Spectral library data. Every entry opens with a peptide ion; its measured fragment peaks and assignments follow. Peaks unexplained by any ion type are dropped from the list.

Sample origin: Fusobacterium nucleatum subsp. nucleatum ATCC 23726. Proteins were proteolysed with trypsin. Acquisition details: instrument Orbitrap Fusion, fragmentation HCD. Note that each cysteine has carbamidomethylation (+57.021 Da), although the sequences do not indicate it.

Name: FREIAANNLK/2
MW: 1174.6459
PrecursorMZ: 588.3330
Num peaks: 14
120.081 178 F immonium
129.102 490 y1-18
130.086 377 y1-17
147.113 649 y1
260.197 335 y2
287.151 166 b2-17
546.305 138 b4
617.342 297 b5
660.385 103 a6
688.379 362 b6
802.422 816 b7
888.469 330 a8
899.439 129 b8-17
916.464 999 b8
Match probability: 99%

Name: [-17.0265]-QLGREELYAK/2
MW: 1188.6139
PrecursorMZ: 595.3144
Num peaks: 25
129.102 999 y1-18
130.086 340 y1-17
136.076 566 Y immonium
147.113 525 y1
197.129 52 a2
200.140 66 y2-18
201.124 69 y2-17
218.150 306 y2
243.134 53 internal EL
259.093 44 internal EE
372.178 61 internal EEL
381.214 80 y3
438.247 59 b4
550.263 66 b5-17
567.290 80 b5
668.338 115 a6
679.306 55 b6-17
696.333 645 b6
781.422 163 a7
809.417 608 b7
944.485 420 a8
947.489 127 y8-18
972.481 399 b8
1015.523 306 a9
1043.519 162 b9
Match probability: 99%